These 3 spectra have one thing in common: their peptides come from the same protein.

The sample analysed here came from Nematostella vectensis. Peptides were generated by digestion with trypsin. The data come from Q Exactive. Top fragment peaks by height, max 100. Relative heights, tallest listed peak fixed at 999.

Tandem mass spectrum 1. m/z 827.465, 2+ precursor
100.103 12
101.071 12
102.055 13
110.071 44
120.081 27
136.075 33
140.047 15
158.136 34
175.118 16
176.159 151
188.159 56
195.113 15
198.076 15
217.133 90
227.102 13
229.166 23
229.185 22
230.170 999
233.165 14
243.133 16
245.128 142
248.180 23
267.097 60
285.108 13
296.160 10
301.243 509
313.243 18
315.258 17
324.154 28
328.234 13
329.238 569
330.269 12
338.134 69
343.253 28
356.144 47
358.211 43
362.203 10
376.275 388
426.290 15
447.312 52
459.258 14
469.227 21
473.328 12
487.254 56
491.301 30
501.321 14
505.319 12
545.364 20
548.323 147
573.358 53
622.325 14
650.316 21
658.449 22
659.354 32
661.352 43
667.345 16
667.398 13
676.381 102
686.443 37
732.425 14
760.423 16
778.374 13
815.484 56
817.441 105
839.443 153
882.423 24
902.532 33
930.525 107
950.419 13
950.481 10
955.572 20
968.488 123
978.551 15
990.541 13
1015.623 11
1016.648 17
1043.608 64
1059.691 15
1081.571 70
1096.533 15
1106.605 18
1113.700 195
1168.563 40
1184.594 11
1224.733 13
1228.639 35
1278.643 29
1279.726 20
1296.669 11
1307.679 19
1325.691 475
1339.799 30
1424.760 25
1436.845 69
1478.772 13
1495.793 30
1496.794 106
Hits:
1) [+229.1629]-VPFIEYQGDK[+229.1629] (0.99)
What each peak is: 230.170: tag ion; 329.238: b1; 301.243: a1; 1325.691: y9; 376.275: y1; 839.443: y5; 548.323: y3; 245.128: int. PF; 968.488: y6; 676.381: y4; 217.133: int. PF-28; 1081.571: y7; 487.254: int. PFIE; 815.484: b5; 573.358: b3; 358.211: int. PFI; 686.443: b4; 1228.639: y8; 136.075: Y immonium; 659.354: y4-17; 491.301: y2; 1278.643: b9; 120.081: F immonium; 658.449: a4; 650.316: int. PFIEY; 545.364: a3; 1307.679: y9-18; 1106.605: b7; 243.133: int. IE; 978.551: b6; 426.290: b2; 102.055: E immonium; 778.374: int. PFIEYQ; 101.071: Q immonium; 950.481: y6-18

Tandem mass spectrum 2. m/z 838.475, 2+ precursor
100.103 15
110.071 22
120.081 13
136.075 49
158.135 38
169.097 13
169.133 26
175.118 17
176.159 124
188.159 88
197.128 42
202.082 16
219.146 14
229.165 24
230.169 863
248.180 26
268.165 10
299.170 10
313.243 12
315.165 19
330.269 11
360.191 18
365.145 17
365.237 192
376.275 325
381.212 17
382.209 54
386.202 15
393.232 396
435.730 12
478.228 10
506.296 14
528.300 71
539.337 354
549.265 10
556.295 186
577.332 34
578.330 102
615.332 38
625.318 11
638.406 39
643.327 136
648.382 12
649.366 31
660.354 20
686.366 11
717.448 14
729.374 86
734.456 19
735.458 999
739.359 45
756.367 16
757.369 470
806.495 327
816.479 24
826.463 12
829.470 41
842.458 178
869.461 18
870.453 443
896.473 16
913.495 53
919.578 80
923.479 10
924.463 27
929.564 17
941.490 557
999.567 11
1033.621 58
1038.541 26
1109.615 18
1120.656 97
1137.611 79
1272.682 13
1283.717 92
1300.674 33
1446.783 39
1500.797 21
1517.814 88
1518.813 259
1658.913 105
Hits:
1) [+229.1629]-YYSNLAPVYK[+229.1629] (0.99)
What each peak is: 735.458: y4; 230.169: tag ion; 941.490: b6; 757.369: b4; 870.453: b5; 393.232: b1; 539.337: y2; 806.495: y5; 376.275: y1; 365.237: a1; 556.295: b2; 842.458: a5; 643.327: b3; 1120.656: y8; 1283.717: y9; 729.374: a4; 919.578: y6; 1137.611: b8; 528.300: a2; 1033.621: y7; 913.495: a6; 136.075: Y immonium; 739.359: b4-18; 197.128: int. PV; 829.470: precursor-18^2; 638.406: y3; 615.332: a3; 1300.674: b9; 924.463: b6-17; 169.133: int. PV-28; 1038.541: b7; 315.165: int. SNL; 1109.615: a8; 360.191: int. PVY; 365.145: int. YSN; 202.082: int. SN; 386.202: int. SNLA; 717.448: y4-18; 1272.682: a9; 169.097: int. AP; 625.318: b3-18; 268.165: int. APV; 299.170: int. NLA; 923.479: b6-18; 478.228: int. YSNL

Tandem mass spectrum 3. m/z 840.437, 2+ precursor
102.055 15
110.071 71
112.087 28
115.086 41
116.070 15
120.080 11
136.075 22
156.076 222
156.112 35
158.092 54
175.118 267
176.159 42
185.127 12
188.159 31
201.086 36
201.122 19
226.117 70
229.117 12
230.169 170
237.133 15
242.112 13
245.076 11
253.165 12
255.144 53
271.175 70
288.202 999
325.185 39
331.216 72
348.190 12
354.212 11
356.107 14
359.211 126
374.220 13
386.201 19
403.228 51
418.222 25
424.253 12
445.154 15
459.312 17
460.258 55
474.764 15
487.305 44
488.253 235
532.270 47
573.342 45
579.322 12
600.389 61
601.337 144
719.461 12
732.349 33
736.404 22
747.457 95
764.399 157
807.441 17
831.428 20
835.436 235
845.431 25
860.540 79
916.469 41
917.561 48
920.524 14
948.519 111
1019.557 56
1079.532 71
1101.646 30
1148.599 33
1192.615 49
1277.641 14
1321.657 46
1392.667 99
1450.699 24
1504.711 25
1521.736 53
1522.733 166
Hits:
1) [+229.1629]-EEIYAIAEEDLR (0.99)
What each peak is: 288.202: y2; 175.118: y1; 488.253: b2; 835.436: b5; 230.169: tag ion; 764.399: b4; 601.337: b3; 359.211: b1; 948.519: b6; 1392.667: b10; 331.216: a1; 1079.532: y9; 271.175: y2-17; 1019.557: b7; 460.258: a2; 158.092: y1-17; 403.228: y3; 1192.615: y10; 532.270: y4; 1321.657: y11; 573.342: a3; 916.469: y8; 201.086: int. AE; 1148.599: b8; 732.349: y6; 112.087: R-17 immonium; 845.431: y7; 136.075: Y immonium; 736.404: a4; 831.428: precursor-18^2; 386.201: y3-17; 201.122: int. DL-28; 807.441: a5; 445.154: int. AEED; 102.055: E immonium; 1277.641: b9; 920.524: a6; 229.117: int. DL; 348.190: int. IYA; 185.127: int. AI; 245.076: int. ED

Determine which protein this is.
Failed axon connections homolog (NEMVEDRAFT_v1g98829, A7RZI7).

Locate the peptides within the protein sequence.
VPFIEYQGDK (48-57), YYSNLAPVYK (118-127), EEIYAIAEEDLR (153-164).

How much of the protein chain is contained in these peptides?
They cover 32 of 230 residues (14%).